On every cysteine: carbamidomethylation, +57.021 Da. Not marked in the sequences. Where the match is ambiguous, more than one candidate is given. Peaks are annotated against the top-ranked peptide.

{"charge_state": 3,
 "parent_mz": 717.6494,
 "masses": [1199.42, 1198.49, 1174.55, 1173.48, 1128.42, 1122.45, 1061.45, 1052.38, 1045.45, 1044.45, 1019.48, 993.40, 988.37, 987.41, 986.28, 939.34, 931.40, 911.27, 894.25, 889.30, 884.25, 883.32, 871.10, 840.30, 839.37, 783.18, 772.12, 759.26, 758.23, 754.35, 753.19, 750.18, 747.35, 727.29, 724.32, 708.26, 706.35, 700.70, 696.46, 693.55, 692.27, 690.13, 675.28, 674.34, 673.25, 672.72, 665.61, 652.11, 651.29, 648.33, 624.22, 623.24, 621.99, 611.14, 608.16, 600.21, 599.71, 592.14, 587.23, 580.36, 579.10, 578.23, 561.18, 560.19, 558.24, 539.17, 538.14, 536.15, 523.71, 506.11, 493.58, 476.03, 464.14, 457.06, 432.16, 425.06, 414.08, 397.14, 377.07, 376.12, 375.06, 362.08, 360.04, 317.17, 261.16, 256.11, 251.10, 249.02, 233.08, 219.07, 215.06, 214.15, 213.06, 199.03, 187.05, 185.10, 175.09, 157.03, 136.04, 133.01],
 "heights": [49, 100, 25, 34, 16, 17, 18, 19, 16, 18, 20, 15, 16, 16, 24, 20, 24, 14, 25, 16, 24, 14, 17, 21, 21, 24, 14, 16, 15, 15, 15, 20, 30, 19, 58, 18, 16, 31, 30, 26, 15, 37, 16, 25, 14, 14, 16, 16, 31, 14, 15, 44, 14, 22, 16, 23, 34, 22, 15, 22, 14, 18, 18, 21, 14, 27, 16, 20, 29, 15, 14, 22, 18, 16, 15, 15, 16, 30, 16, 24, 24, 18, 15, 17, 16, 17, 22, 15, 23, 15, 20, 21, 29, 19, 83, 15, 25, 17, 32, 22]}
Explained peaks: 397.14: y(3) +HIK, 623.24: y(5) +PE, 724.32: y(6) +T, 839.37: y(7) +D, 1198.49: y(10) +PDF, 599.71: y(10)++, 889.30: y(16)++, 375.06: b(3) +DVC, 706.35: y(6)-H2O, 187.05: a(2), 624.22: y(5) 13C, 1199.42: y(10) 13C
Candidates, best first:
1. DVCSFSAGEPDFDTPEHIK (confidence 99%)
Chemical formula: C93H135N23O34S | Calculated mass: 2149.9262 Da | Precursor error: +0.1 ppm | Share of listed intensity explained: 22% | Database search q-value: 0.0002 | Protein: Aminotransferase (Tery_0293, Q119Q1) | Location: 31-49 | Neutral mass: 2149.926 Da | Order taken from the database: D1-C3, S4-E9, P10-F12, P15-E16, H17-K19

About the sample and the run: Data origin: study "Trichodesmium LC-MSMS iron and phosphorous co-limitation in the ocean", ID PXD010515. The analysed material came from Trichodesmium erythraeum IMS101. The digestion used trypsin. Mass spectrometer: Orbitrap Fusion. Fragments were measured at unit resolution, so match them within 0.5 m/z.